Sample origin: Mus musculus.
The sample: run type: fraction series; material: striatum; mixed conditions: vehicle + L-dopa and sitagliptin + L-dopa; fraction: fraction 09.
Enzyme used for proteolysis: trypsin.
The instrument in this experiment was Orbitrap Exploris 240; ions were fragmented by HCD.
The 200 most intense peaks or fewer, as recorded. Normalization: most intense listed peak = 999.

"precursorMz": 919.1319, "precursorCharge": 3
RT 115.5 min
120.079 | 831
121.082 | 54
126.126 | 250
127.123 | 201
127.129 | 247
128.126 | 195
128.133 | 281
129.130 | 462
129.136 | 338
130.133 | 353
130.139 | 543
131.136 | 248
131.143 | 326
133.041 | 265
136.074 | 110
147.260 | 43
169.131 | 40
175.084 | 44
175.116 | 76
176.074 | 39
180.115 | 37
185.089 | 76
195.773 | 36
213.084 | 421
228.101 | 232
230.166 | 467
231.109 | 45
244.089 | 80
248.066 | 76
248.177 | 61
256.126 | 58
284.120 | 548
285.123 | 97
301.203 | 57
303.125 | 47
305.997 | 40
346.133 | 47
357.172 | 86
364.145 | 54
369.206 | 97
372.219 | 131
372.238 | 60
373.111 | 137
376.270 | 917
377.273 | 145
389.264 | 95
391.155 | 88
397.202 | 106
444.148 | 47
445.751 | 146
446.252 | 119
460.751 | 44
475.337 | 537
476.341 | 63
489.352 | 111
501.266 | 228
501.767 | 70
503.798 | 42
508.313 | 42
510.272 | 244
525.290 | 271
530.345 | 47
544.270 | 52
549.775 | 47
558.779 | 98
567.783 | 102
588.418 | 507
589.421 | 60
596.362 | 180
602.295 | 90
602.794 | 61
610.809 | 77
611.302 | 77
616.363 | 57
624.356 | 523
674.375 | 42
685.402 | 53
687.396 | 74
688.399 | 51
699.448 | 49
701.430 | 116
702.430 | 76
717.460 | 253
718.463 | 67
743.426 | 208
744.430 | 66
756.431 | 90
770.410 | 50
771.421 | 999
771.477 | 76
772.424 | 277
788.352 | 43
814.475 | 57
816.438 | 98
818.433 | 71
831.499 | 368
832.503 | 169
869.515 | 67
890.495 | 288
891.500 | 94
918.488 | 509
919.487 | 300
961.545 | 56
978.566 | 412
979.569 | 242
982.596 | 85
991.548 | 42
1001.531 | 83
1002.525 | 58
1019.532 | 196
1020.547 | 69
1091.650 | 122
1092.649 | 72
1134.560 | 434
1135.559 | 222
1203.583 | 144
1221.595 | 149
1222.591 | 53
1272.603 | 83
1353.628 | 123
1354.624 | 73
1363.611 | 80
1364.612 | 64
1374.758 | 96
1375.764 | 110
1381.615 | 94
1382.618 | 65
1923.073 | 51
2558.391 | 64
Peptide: [TMT6plex]-AAH[Oxidation]VFFTDSC[Carbamidomethyl]PDALFNELVK[TMT6plex]
Conf.: fairly high, 90%
Mods: a TMT 6/10/11-plex tag on the N-terminus, oxidation on H3, carbamidomethylation on C10 and a TMT 6/10/11-plex tag on K20
Cleavages seen: 16 of 19
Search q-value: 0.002
Protein: Syntaxin-binding protein 1 (Stxbp1, O08599)
Location: 101-120
Protein's organism: Mus musculus
Order not shown by the fragments: F6-T7, P11-A13
Identified fragments:
Imm-F 120.079
Imm-F iso1 121.082
tag reporter 126.126
tag reporter 127.123
tag reporter 127.129
tag reporter 128.126
tag reporter 128.133
tag reporter 129.130
tag reporter 129.136
tag reporter 130.133
tag reporter 130.139
tag reporter 131.136
tag reporter 131.143
Imm-C(cam) 133.041
int PD-CO 185.089
int PD 213.084
cleaved tag 230.166
int NE 244.089
int SC[Carbamidomethyl] 248.066
int PDA 284.120
int PDA iso1 285.123
b1 301.203
int FTD-H2O 346.133
int NEL 357.172
int FTD 364.145
b2 372.238
int C[Carbamidomethyl]PD 373.111
y1 376.270
y1 iso1 377.273
int FNE 391.155
int PDAL 397.202
int C[Carbamidomethyl]PDA 444.148
y2 475.337
y2 iso1 476.341
b7-H2O++ 501.266
b7-H2O++ iso1 501.767
b7++ 510.272
b3 525.290
int PDALF 544.270
b8-H2O++ 558.779
b8++ 567.783
y3 588.418
y3 iso1 589.421
a4 596.362
b9-H2O++ 602.295
b9-H2O++ iso1 602.794
b9++ 611.302
b4 624.356
y4-H2O 699.448
y4 717.460
y4 iso1 718.463
a5 743.426
a5 iso1 744.430
b5 771.421
b5 iso1 772.424
b12-H2O++ 788.352
y5-NH3 814.475
y5 831.499
y5 iso1 832.503
y6-NH3 961.545
y6 978.566
y6 iso1 979.569
b7-H2O 1001.531
b7 1019.532
y7 1091.650
y7 iso1 1092.649
b8 1134.560
b8 iso1 1135.559
b9-H2O 1203.583
b9 1221.595
b9 iso1 1222.591
a10 1353.628
a10 iso1 1354.624
b10-H2O 1363.611
b10-H2O iso1 1364.612
y10 1374.758
y10 iso1 1375.764
b10 1381.615
b10 iso1 1382.618